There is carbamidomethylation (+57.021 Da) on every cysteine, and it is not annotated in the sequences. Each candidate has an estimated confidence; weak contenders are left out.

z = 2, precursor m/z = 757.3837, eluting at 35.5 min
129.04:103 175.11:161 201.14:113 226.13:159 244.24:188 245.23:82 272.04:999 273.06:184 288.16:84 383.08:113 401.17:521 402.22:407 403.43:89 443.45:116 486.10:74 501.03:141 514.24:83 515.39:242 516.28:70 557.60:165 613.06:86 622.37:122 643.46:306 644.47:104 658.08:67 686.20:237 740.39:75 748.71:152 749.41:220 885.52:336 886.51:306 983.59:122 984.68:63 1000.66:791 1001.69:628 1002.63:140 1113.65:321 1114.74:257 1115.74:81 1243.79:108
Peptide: (fo)-DGAEIDKNQINIR
Reliability: 85%
Mods: formylation on the N-terminus
Theoretical neutral mass: 1512.7532 Da
Share of listed intensity explained: 75%
Backbone bonds with an ion: 10 of 12
Taxon: Homo sapiens
Measured neutral mass: 1512.753 Da
Stretches of unproven order: K7-N8, I10-N11
Annotated peaks:
129.04 103 unassigned
175.11 161 y1
201.14 113 b2
226.13 159 unassigned
244.24 188 a3
245.23 82 unassigned
272.04 999 b3
273.06 184 unassigned
288.16 84 y2
383.08 113 b4-H2O
401.17 521 b4
402.22 407 unassigned
403.43 89 unassigned
443.45 116 y7²⁺
486.10 74 a5
501.03 141 y8²⁺
514.24 83 b5
515.39 242 y4
516.28 70 y4+i
557.60 165 y9²⁺
613.06 86 y10-H2O²⁺
622.37 122 unassigned
643.46 306 y5
644.47 104 y5+i
658.08 67 unassigned
686.20 237 y12²⁺
740.39 75 unassigned
748.71 152 precursor-H2O²⁺
749.41 220 unassigned
885.52 336 y7
886.51 306 unassigned
983.59 122 y8-NH3
984.68 63 y8-NH3+i
1000.66 791 y8
1001.69 628 y8+i
1002.63 140 unassigned
1113.65 321 y9
1114.74 257 y9+i
1115.74 81 unassigned
1243.79 108 unassigned

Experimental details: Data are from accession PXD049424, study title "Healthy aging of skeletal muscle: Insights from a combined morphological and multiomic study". Origin (species): Homo sapiens. Sample conditions: material: skeletal muscle biopsy; clinical group: healthy (no neuromuscular disorder); extract: whole tissue protein lysate, tryptic digest. The protein sample was treated with trypsin for digestion. MS instrument: Orbitrap Fusion Lumos | fragmentation: HCD. The fragment scans are low resolution (about ±0.5 m/z).